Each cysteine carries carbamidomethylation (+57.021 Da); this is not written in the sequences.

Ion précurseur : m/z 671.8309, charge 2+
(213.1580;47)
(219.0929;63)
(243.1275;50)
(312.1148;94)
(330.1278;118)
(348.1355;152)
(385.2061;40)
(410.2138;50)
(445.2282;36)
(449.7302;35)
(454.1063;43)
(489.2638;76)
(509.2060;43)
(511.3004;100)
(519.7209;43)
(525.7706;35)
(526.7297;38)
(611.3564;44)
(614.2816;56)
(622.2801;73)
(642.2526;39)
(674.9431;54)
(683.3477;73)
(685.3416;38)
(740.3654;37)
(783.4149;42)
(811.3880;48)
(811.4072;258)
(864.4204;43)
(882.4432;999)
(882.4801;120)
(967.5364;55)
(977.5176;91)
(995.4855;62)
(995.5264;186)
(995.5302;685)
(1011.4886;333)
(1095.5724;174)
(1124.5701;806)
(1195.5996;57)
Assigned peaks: 882.4432 b9, 1124.5701 b11, 995.5302 b10, 811.4072 b8, 348.1355 y3, 330.1278 y3-H2O, 511.3004 b4, 977.5176 b10-H2O, 489.2638 b10-H2O++, 683.3477 b6, 1195.5996 b12, 967.5364 a10, 783.4149 a8, 385.2061 internal AAIE, 740.3654 b7
Sequences that fit:
1) FLLHGDGAAIEAE (confidence 99%)
Modified residues: none | Chemical formula: C60H91N15O20 | Backbone bonds with an ion: 8 of 12 | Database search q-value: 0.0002 | From protein: Phosphate acyltransferase (plsX, Q9A8I5) | Location: 37-49 | Protein's organism: Caulobacter vibrioides | Precursor neutral mass: 1341.647 Da | Termini: one end was not made by the enzyme | Order taken from the database: F1-H4, G5-D6

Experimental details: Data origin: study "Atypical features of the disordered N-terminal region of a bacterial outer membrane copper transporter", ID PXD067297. The sample is from Caulobacter vibrioides NA1000. Sample details: strain: NA1000; medium: PYE. Proteolytic enzyme: trypsin. Instrument: timsTOF Pro.